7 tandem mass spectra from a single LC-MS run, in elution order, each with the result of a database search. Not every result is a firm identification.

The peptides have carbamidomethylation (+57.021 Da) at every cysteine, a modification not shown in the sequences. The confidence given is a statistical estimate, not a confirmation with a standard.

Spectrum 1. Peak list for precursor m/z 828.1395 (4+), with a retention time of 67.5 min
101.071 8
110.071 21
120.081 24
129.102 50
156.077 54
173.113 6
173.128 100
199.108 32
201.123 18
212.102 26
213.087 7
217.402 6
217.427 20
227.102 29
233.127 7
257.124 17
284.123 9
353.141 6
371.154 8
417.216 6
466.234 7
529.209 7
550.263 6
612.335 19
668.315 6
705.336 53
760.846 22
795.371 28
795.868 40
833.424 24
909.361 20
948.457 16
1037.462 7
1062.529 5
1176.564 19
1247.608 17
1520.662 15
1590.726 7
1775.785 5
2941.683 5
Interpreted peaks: y1 +H at 156.077, y2 +T at 257.124, y6 at 705.336, y7 +K at 833.424, y7++ at 417.216, y8 +D at 948.457, y10 +DL at 1176.564, y11 +A at 1247.608, y14++ +PNM at 795.371, y16 +AD at 1775.785, b2 +TV at 201.123, b5-H2O at 466.234, a2 at 173.128, int. PE-CO at 199.108, int. PN at 212.102, int. DP at 213.087, int. PE at 227.102, int. PEG at 284.123, int. PEGS at 371.154, int. PNMAD at 529.209, int. PGFFT at 550.263, int. PEGSIK at 612.335, immonium H at 110.071, immonium F at 120.081, y14++ 13C at 795.868
Candidate sequences: {"TVPEGSIKPYEGFEADPNMADLDKPGFFTH": 0.90}
Theoretical neutral mass: 3308.5336 Da
Explained intensity: 75%

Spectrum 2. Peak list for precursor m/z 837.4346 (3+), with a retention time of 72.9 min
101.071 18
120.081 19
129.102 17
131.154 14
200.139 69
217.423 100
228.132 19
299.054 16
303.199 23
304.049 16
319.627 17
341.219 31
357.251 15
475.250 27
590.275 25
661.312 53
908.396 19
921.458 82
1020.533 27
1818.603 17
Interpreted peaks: y3 +GVK at 303.199, y5 +GD at 475.250, y6 +N[Deamidated] at 590.275, y7 +A at 661.312, y9 +FI at 921.458, y10 +V at 1020.533, b2 +NL at 228.132, b3 +L at 341.219, y1-H2O at 129.102, a2 at 200.139, immonium Q at 101.071, immonium F at 120.081
Candidate sequences: {"NLLETYKDDGVQIVFIAN[Deamidated]GDGVK picked at isotope +1": 0.55}

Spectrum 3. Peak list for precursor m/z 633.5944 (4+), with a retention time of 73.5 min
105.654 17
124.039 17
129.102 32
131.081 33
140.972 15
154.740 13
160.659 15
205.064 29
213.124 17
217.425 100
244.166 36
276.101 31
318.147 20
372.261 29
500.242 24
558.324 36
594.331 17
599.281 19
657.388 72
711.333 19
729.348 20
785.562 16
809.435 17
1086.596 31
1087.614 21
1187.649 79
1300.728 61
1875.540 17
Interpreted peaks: y2 +PK at 244.166, y3 +K at 372.261, y5 +AD at 558.324, y6 +V at 657.388, y10 at 1086.596, y11 +T at 1187.649, y11++ at 594.331, y12 +L at 1300.728, y15++ +GM[Oxidation]I at 809.435, b5 at 500.242, b8 +AAS at 729.348, y1-H2O at 129.102, b8-H2O at 711.333, a2 at 131.081, int. GM[Oxidation] at 205.064, int. AGM[Oxidation] at 276.101, int. GM[Oxidation]I at 318.147
Candidate sequences: {"SAVQNAASIAGM[Oxidation]ILTTNTLVADKPK picked at isotope +1": 0.90}
Theoretical neutral mass: 2529.3472 Da
Explained intensity: 69%

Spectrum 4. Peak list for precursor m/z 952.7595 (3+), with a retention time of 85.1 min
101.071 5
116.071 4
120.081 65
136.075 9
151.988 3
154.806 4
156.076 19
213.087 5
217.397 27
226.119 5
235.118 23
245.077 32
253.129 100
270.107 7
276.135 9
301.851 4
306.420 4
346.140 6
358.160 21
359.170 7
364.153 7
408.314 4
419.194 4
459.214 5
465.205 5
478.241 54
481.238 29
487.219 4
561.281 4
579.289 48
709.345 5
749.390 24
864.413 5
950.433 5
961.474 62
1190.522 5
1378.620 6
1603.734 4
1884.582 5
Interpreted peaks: y1 +H at 156.076, y2 +P at 253.129, y4 +PQ at 478.241, y5 +T at 579.289, y7 +GI at 749.390, y8 +D at 864.413, y9 +P at 961.474, y9++ at 481.238, y11 +DN at 1190.522, y13 +ST at 1378.620, b2 +ED at 245.077, b3 +I at 358.160, y2-H2O at 235.118, y5-H2O at 561.281, b4-H2O at 487.219, b8-H2O at 950.433, int. PD at 213.087, int. PQ at 226.119, int. PDG at 270.107, int. FQ at 276.135, immonium Q at 101.071, immonium F at 120.081, immonium Y at 136.075
Candidate sequences: {"EDIFQTAYFDTFSTDNPDGITPQPH": 0.90}
Theoretical neutral mass: 2855.2562 Da
Explained intensity: 85%

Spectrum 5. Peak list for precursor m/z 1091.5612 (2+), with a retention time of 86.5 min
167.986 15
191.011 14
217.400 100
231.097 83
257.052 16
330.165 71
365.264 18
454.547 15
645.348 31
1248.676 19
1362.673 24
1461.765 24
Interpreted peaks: y6 at 645.348, y13 at 1362.673, y14 +V at 1461.765, b2 +TE at 231.097, b3 +V at 330.165
Candidate sequences: {"TEVINYVN[Deamidated]GGFDIIGQVVDK picked at isotope +1": 0.75}

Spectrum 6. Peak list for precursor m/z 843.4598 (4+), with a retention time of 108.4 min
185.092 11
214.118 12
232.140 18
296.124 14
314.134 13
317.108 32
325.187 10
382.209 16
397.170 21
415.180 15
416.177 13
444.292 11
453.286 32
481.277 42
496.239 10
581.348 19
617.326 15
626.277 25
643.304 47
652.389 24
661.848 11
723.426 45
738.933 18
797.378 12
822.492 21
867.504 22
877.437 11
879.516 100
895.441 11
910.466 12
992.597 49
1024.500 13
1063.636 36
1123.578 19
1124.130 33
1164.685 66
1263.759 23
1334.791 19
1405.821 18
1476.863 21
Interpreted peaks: y2 +GR at 232.140, y4 +LV at 444.292, y5 +H at 581.348, y6 +A at 652.389, y7 +A at 723.426, y8 +V at 822.492, y9 +G at 879.516, y10 +L at 992.597, y11 +A at 1063.636, y12 +T at 1164.685, y13 +V at 1263.759, y14 +A at 1334.791, y15 +A at 1405.821, y16 +A at 1476.863, y16++ at 738.933, y19++ +GTV at 867.504, y24++ at 1124.130, b3 +SND at 317.108, b4 +V at 416.177, b6 +NL at 643.304, b8 +PG at 797.378, b9 +I at 910.466, b11 +GG at 1024.500, b12 +V at 1123.578, b6-NH3 at 626.277, int. PS at 185.092, int. VN at 214.118, int. PSE-H2O at 296.124, int. PSE at 314.134, int. NLP at 325.187, int. NLPG at 382.209, int. PSET at 415.180, int. PGIGGV at 481.277
Candidate sequences: {"SNDVNLPGIGGVPSETVGTVAAAVTALGVAAHLVGR picked at isotope +1": 0.99}
Theoretical neutral mass: 3368.8052 Da
Explained intensity: 89%

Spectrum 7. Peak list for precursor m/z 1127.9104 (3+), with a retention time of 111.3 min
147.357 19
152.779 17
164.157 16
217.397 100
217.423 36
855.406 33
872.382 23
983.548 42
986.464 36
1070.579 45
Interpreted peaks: y9 at 983.548, y10 +S at 1070.579, b9 at 986.464
Candidate sequences: {"LPEGVEMVMPGDNINM[Oxidation]LVELISPVAIEEGLR picked at isotope +1": 0.40, "LPEGVEMVM[Oxidation]PGDNINMLVELISPVAIEEGLR picked at isotope +1": 0.05, "LPEGVEM[Oxidation]VMPGDNINMLVELISPVAIEEGLR picked at isotope +1": 0.05}
The peaks do not settle the modification site.

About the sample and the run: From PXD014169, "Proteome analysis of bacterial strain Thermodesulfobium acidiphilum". Organism(s): Thermodesulfobium acidiphilum. Proteome survey of the acidophilic sulfate-reducing bacterium Thermodesulfobium acidiphilum strain 3127-1. A single cell digest was fractionated off-line by strong cation exchange, and each fraction was analysed by LC-MS/MS. There are no experimental groups. Recorded for this sample: run type: fraction series; strain: 3127-1; material: cells; extract: tryptic peptides, SCX fractionated. The digest was prepared with trypsin. Data were collected with HCD fragmentation on Q Exactive.